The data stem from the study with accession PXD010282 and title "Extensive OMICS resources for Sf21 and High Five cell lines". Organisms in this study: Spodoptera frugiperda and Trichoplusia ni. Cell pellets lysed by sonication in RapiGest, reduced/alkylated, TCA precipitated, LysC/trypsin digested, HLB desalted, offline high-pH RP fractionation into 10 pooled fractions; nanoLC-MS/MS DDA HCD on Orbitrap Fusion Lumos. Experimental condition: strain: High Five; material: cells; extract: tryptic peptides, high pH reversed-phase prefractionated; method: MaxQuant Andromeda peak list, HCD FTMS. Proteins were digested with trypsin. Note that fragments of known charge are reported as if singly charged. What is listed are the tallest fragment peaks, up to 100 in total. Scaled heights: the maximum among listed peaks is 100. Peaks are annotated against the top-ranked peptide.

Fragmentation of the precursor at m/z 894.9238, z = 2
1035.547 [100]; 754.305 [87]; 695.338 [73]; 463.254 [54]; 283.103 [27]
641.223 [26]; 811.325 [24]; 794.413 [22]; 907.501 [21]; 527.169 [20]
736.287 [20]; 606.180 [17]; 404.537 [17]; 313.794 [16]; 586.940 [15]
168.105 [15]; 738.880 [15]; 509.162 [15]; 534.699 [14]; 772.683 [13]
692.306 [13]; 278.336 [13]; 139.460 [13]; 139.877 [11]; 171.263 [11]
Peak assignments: 463.254 = y4, 695.338 = y6, 794.413 = y7, 907.501 = y8, 1035.547 = y10, 283.103 = b3, 527.169 = b5, 641.223 = b6, 754.305 = b7, 811.325 = b8, 509.162 = b5-H2O, 736.287 = b7-H2O
Best hit: [Gln->pyro-Glu]-QGNEDNLGAIVTMTQSK
Probability correct: 99%
PTMs: cyclisation to pyroglutamate on the N-terminus; Intensity explained: 73%; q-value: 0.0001; From protein: Coiled-coil domain-containing protein 12 (LOC113500480, A0A7E5WA72); Observed mass: 1787.833 Da; Order taken from the database: Q1-N3, E4-D5, T12-M13, T14-K17